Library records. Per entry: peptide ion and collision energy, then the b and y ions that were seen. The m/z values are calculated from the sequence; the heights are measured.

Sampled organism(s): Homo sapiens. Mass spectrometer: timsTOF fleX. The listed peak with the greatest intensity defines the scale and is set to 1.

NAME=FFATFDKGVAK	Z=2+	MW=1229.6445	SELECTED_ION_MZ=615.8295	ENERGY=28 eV
Peak m/z,Relative intensity,assignment
295.144,1.00,b2
366.181,0.96,b3
374.240,0.43,y4
502.335,0.33,y5
614.297,0.58,b5
617.362,0.77,y6
764.430,0.78,y7
865.478,0.65,y8
936.515,0.61,y9
1013.509,0.65,b9
1083.583,0.29,y10
1084.546,0.80,b10

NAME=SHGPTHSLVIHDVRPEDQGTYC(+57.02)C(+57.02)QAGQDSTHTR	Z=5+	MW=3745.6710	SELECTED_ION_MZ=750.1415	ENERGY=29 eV
Peak m/z,Relative intensity,assignment
409.201,0.30,b8^2
451.210,0.94,y8^2
458.735,1.00,b9^2
641.320,0.39,b12^2
716.332,0.30,y6
901.412,0.41,y8
972.449,0.60,y9
1029.548,0.66,b10
1082.530,0.60,b20^2
1281.633,0.15,b12

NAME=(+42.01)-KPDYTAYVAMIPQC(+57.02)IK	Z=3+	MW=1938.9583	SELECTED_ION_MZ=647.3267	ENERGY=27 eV
Peak m/z,Relative intensity,assignment
324.155,0.48,b5^2
383.193,0.47,b3
647.304,0.59,b5
647.338,0.41,y11^2
648.321,0.86,b11^2
885.434,1.00,y15^2

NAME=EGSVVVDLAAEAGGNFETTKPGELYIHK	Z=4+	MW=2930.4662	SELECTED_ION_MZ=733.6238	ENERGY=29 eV
Peak m/z,Relative intensity,assignment
472.240,0.40,b5
478.764,0.62,y8^2
571.309,0.28,b6
593.335,0.49,y10^2
643.859,0.82,y11^2
686.336,0.33,b7
708.380,0.34,y12^2
781.914,0.66,y13^2
799.420,0.36,b8
867.446,0.41,y15^2
870.457,0.57,b9
895.957,1.00,y16^2
931.476,0.86,y17^2
941.494,0.07,b10
956.520,0.22,y8
988.484,0.43,b20^2
995.997,0.76,y18^2
1031.516,0.41,y19^2
1067.034,0.45,y20^2
1070.536,0.62,b11
1084.615,0.08,y9
1123.576,0.54,y21^2
1181.090,0.33,y22^2

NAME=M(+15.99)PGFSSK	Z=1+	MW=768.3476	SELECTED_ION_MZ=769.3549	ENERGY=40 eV
Peak m/z,Relative intensity,assignment
234.145,0.89,y2
302.117,1.00,b3
468.245,0.72,y4
536.217,0.23,b5
623.249,0.74,b6

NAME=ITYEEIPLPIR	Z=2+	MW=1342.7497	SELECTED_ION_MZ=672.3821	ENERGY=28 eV
Peak m/z,Relative intensity,assignment
385.256,0.44,y3
498.340,0.14,y4
507.245,0.51,b4
595.393,1.00,y5
636.288,0.46,b5
708.477,0.32,y6
749.372,0.39,b6
837.519,0.28,y7
846.424,0.29,b7
959.508,0.30,b8
966.562,0.13,y8
1129.625,0.26,y9
1230.673,0.20,y10